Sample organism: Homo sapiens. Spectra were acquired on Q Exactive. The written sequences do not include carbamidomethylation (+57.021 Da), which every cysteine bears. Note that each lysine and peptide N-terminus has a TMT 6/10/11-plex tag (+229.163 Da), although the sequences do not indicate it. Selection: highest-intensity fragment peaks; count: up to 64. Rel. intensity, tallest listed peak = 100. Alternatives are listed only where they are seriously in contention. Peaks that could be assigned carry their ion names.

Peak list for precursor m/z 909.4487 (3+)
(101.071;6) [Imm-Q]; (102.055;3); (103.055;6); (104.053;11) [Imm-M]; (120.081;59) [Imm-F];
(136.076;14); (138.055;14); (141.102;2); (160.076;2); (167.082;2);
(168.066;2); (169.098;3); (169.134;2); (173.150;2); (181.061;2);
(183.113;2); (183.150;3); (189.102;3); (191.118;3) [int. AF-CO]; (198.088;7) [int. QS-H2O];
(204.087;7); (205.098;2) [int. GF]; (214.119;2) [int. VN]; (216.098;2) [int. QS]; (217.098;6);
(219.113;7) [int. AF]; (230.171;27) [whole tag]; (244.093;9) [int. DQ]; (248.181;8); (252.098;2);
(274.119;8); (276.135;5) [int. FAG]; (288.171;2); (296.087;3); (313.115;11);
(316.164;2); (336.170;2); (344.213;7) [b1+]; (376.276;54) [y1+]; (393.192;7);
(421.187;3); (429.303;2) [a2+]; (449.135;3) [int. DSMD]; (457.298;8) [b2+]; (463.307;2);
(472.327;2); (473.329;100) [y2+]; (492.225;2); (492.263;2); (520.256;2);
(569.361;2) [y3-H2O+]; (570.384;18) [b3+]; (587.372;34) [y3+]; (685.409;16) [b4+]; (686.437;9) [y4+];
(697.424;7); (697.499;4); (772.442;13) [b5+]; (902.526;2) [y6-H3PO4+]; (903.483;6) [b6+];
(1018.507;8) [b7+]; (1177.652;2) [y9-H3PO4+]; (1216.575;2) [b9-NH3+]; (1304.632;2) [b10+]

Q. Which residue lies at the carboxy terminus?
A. Lysine, K.

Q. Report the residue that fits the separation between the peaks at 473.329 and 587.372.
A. The step is 114.043; asparagine (N) has residue mass 114.043 and matches it.

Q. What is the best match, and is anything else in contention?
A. NLIDSMDQSAFAGFS(+79.97)FVNPK, 0.98

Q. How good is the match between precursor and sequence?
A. Against the calculated m/z of 909.4482, the error is +0.5 ppm.

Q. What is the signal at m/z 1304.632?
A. The peak at m/z 1304.632 is the ion b10+, which here means the first 10 residues (NLIDSMDQSA), charge 1+.

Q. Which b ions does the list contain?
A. b1, b2, b3, b4, b5, b6, b7 and b10.

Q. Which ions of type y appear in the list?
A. y1, y2, y3 and y4.